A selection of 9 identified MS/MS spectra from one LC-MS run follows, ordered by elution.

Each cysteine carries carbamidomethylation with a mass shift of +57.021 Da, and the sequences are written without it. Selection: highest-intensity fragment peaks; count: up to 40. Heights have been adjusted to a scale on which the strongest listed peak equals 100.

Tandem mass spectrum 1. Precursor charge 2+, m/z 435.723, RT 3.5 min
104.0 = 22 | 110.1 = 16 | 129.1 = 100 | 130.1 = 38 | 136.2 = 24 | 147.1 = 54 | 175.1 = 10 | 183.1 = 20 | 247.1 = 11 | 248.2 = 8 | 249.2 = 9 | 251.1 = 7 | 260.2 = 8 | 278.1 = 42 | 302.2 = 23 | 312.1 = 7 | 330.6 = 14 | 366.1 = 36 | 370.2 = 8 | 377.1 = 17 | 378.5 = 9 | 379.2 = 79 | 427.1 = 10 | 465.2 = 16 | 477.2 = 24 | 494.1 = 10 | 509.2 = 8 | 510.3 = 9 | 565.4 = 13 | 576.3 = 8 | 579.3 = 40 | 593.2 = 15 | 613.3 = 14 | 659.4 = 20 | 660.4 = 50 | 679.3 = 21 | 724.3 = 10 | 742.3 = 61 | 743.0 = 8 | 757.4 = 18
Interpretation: KYSDVMK
Reliability: very strong, 99%
Peak annotations: 104.0 = immonium M; 129.1 = y1-H2O; 136.2 = immonium Y; 147.1 = y1; 260.2 = y2-H2O; 278.1 = y2; 377.1 = y3; 379.2 = b3; 477.2 = b4-NH3; 494.1 = b4; 576.3 = b5-NH3; 579.3 = y5; 593.2 = b5; 724.3 = b6; 742.3 = y6

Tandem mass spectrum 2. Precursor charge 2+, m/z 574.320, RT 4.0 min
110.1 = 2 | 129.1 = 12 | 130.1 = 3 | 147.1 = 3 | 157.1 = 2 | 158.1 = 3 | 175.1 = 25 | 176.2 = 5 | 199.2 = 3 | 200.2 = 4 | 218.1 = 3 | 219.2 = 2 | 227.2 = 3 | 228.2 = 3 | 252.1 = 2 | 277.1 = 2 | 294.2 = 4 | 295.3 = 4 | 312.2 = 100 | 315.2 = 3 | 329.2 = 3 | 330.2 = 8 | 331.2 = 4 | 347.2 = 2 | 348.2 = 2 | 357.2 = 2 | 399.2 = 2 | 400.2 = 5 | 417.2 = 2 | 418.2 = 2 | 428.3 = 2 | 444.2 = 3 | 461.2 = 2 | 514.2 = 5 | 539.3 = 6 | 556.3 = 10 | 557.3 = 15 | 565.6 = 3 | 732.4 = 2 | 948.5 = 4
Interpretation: KASEGLNSTLK
Reliability: strong, 90%
Peak annotations: 129.1 = y1-H2O; 147.1 = y1; 200.2 = b2; 399.2 = b4-NH3; 948.5 = y9

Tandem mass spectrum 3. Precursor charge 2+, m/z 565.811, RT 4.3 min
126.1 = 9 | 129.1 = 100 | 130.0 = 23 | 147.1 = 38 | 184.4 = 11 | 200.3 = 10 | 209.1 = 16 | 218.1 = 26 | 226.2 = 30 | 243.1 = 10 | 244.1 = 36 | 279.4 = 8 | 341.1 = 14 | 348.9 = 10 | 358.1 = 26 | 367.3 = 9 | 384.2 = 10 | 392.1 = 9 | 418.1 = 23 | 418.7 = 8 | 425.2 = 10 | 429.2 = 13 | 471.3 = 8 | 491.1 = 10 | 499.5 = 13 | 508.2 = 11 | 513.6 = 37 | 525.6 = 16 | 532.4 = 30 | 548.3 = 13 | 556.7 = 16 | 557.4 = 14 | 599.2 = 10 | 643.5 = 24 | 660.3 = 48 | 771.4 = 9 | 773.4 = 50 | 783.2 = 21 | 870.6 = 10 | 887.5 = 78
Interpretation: DKNLQNSLAK
Reliability: very strong, 99%
Peak annotations: 129.1 = y1-H2O; 147.1 = y1; 218.1 = y2; 226.2 = b2-H2O; 244.1 = b2; 341.1 = b3-NH3; 358.1 = b3; 418.1 = y4; 471.3 = b4; 508.2 = y9²⁺; 532.4 = y5; 556.7 = prec-H2O²⁺; 599.2 = b5; 660.3 = y6; 773.4 = y7; 783.2 = b7-NH3; 887.5 = y8

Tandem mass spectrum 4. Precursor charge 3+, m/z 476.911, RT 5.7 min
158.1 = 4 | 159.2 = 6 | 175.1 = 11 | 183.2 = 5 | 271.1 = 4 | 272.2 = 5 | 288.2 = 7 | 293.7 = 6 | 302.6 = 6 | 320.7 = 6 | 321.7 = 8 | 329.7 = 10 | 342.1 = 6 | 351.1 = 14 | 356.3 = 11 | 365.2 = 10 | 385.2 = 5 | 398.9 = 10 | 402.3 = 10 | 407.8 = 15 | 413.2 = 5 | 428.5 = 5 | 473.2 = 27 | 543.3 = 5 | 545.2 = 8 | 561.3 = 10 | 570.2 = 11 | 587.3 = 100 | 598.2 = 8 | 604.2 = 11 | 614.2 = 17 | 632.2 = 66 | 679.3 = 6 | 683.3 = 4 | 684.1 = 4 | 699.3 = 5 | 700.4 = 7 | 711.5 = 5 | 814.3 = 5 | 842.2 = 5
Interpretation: ASDRDSPINANLR
Reliability: very strong, 99%
Peak annotations: 158.1 = y1-NH3; 159.2 = b2; 175.1 = y1; 271.1 = y2-NH3; 288.2 = y2; 351.1 = y6²⁺; 356.3 = b7-H2O²⁺; 365.2 = b7²⁺; 385.2 = y3-NH3; 402.3 = y3; 473.2 = y4; 545.2 = b5; 587.3 = y5; 604.2 = a6; 614.2 = b6-H2O; 632.2 = b6; 679.3 = y12²⁺; 700.4 = y6

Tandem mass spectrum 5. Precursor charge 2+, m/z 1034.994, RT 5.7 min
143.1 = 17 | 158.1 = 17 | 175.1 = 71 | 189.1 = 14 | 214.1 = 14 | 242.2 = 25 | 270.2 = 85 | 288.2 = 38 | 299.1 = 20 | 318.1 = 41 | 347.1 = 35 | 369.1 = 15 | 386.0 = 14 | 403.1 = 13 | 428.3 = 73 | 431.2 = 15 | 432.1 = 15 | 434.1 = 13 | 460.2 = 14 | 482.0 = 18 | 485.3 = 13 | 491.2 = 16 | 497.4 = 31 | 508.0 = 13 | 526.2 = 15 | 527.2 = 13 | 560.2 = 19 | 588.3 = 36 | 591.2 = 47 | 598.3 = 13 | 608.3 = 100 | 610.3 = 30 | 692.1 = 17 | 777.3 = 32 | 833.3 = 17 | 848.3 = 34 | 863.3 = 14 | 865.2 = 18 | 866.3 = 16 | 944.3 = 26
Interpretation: STVLTNGEAAMQSSNSESKK
Reliability: strong, 90%
Peak annotations: 189.1 = b2; 288.2 = b3; 491.2 = y4; 560.2 = y5-H2O; 588.3 = a6; 598.3 = b6-H2O; 692.1 = y6; 944.3 = b10

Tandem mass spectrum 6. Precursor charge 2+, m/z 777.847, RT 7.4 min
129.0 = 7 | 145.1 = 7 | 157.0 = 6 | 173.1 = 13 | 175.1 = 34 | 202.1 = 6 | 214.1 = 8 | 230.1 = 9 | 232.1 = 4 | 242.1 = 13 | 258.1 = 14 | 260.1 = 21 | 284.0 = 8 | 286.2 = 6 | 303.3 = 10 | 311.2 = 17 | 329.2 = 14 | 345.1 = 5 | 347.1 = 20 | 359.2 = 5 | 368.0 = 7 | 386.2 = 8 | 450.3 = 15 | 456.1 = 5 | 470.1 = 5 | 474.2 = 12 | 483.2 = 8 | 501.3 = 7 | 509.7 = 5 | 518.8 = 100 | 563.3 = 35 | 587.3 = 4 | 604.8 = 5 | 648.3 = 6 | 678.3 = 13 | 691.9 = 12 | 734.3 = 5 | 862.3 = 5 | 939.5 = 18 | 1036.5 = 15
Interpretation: GDSSGDPCTDLFKR
Reliability: very strong, 99%
Peak annotations: 145.1 = a2; 173.1 = b2; 175.1 = y1; 232.1 = a3; 242.1 = b3-H2O; 260.1 = b3; 286.2 = y2-NH3; 303.3 = y2; 329.2 = b4-H2O; 347.1 = b4; 386.2 = b5-H2O; 450.3 = y3; 501.3 = b6-H2O; 518.8 = y8²⁺; 563.3 = y4; 604.8 = y10²⁺; 648.3 = y11²⁺; 678.3 = y5; 691.9 = y12²⁺; 939.5 = y7; 1036.5 = y8

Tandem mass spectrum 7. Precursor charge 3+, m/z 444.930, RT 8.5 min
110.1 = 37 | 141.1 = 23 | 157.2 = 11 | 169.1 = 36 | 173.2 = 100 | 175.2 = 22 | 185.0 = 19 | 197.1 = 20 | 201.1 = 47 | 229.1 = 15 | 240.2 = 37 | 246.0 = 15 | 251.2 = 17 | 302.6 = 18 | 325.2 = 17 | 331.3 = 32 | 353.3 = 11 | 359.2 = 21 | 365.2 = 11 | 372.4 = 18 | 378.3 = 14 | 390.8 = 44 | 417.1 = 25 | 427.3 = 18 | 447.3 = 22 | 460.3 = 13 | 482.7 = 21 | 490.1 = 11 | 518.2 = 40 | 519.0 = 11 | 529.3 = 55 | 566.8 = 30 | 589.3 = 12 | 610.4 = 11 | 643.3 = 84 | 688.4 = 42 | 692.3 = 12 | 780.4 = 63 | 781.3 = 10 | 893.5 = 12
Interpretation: LSPAALHNGLLAR
Reliability: very strong, 99%
Peak annotations: 110.1 = immonium H; 157.2 = y1-H2O; 173.2 = a2; 175.2 = y1; 201.1 = b2; 229.1 = y2-NH3; 359.2 = y3; 378.3 = y11³⁺; 390.8 = y7²⁺; 447.3 = y8²⁺; 482.7 = y9²⁺; 518.2 = y10²⁺; 529.3 = y5; 566.8 = y11²⁺; 610.4 = y12²⁺; 643.3 = y6; 780.4 = y7; 781.3 = y7 13C; 893.5 = y8

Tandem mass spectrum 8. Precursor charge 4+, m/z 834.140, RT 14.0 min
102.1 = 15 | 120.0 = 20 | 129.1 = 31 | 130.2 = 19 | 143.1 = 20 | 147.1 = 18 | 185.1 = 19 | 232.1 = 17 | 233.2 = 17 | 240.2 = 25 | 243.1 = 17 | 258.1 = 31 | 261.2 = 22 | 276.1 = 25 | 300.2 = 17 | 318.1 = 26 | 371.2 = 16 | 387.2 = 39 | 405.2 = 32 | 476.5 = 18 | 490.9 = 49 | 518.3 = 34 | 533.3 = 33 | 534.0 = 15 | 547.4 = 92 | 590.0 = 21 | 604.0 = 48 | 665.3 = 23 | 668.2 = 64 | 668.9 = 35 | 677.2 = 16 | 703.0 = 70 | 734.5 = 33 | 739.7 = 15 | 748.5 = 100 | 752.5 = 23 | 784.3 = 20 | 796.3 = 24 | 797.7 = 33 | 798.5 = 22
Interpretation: AAATDHRQELIECVANSDEQLGEMFLEEK
Reliability: very strong, 99%
Peak annotations: 120.0 = immonium F; 129.1 = y1-H2O; 143.1 = b2; 147.1 = y1; 276.1 = y2; 405.2 = y3; 490.9 = b9²⁺; 518.3 = y4; 547.4 = b10²⁺; 604.0 = b11²⁺; 665.3 = y5; 668.2 = b12²⁺; 734.5 = y12²⁺; 748.5 = b13²⁺; 796.3 = y6; 797.7 = b14²⁺

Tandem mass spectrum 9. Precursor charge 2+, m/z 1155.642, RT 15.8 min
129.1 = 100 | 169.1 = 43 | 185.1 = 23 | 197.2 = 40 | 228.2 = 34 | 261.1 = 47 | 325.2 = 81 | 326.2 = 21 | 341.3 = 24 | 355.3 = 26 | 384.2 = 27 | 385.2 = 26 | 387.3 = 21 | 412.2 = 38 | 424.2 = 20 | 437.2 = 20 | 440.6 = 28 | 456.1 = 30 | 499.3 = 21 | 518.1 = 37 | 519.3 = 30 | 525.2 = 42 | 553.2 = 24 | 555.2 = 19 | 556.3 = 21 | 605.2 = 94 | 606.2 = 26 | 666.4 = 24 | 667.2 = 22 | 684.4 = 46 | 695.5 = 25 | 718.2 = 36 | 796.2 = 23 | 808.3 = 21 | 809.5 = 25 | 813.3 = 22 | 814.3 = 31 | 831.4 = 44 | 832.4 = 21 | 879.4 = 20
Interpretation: EMPVKVEAAIALQVLISNQEK
Reliability: strong, 90%
Peak annotations: 129.1 = y1-H2O; 261.1 = b2; 518.1 = y4; 605.2 = y5; 606.2 = y5 13C; 666.4 = b6-H2O; 684.4 = b6; 718.2 = y6; 796.2 = b7-NH3; 813.3 = b7; 831.4 = y7; 832.4 = y7 13C

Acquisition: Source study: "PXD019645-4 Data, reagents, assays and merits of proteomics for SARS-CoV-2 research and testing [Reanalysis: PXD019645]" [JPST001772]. Peptides were generated by digestion with trypsin. Instrument of acquisition: Orbitrap Fusion Lumos. Fragment masses are of low resolution, good to about 0.5 m/z.